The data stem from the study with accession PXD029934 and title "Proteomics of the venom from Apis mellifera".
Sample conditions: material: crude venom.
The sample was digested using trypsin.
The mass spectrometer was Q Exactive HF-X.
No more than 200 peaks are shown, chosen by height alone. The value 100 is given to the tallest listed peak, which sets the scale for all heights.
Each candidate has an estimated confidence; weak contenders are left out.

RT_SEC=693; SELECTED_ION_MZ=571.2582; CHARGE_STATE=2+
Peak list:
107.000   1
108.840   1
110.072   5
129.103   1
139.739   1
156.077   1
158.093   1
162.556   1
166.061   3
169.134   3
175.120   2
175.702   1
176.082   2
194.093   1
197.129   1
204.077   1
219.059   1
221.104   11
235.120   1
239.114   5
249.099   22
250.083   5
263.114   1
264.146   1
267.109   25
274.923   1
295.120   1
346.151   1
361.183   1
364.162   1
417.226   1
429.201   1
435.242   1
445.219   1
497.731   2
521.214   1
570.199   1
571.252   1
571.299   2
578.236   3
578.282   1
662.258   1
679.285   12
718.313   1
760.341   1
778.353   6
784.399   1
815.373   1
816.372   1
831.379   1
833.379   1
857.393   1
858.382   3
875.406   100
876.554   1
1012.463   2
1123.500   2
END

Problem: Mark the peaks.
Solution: 175.120 y1 +R | 361.183 y3 +GE | 521.214 y4 +C(cam) | 578.236 y5 +G | 679.285 y6 +T | 778.353 y7 +V | 875.406 y8 +P | 1012.463 y9 +H | 267.109 b2 +EH | 364.162 b3 +P | 158.093 y1-NH3 | 662.258 y6-NH3 | 760.341 y7-H2O | 857.393 y8-H2O | 858.382 y8-NH3 | 429.201 y8-H2O^2 | 497.731 y9-H2O^2 | 249.099 b2-H2O | 346.151 b3-H2O | 445.219 b4-H2O | 239.114 a2 | 169.134 internal-PV-CO | 197.129 internal-PV | 235.120 internal-HP | 110.072 Imm-H

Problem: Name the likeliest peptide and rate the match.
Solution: EHPVTGC(cam)GER (confidence 0.99)

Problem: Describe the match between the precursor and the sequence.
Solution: The mass error is +3.2 ppm, as the calculated m/z is 571.2564.

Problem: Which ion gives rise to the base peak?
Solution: The identity of the m/z 875.406 peak is y8: the last 8 residues (PVTGCGER), charge 1+.

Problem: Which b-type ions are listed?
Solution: b2 and b3.

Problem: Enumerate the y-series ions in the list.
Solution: y1, y3, y4, y5, y6, y7, y8 and y9.